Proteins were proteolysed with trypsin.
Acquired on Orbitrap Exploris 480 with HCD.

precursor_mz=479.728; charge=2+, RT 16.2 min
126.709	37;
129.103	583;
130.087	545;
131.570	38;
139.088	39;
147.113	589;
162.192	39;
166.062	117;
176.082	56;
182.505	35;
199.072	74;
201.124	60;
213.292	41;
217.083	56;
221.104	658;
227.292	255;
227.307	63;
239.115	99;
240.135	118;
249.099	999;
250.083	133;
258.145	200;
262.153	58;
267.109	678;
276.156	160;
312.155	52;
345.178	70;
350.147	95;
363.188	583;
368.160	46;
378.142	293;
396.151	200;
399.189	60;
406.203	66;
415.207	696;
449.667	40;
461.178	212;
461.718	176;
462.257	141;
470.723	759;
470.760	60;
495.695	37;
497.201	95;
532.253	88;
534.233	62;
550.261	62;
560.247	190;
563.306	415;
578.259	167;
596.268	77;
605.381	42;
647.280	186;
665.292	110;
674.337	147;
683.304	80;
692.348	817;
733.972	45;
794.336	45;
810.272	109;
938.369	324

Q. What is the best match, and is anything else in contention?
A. EHETVSEK
Estimated probability: 99%

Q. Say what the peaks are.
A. {"692.35": "y6+", "470.72": "parent-H2O++", "415.21": "y7++", "267.11": "b2+", "147.11": "y1+", "129.10": "y1-H2O+", "363.19": "y3+", "130.09": "y1-NH3+", "563.31": "y5+", "378.14": "b3-H2O+", "258.15": "y2-H2O+", "396.15": "b3+", "578.26": "b5-H2O+", "276.16": "y2+", "674.34": "y6-H2O+", "462.26": "y4+", "665.29": "b6-H2O+", "239.12": "a2+", "497.20": "b4+", "683.30": "b6+", "596.27": "b5+", "199.07": "SE-H2O internal", "345.18": "y3-H2O+", "406.20": "y7-H2O++", "201.12": "TV internal", "217.08": "SE internal", "368.16": "a3+", "794.34": "b7-H2O+"}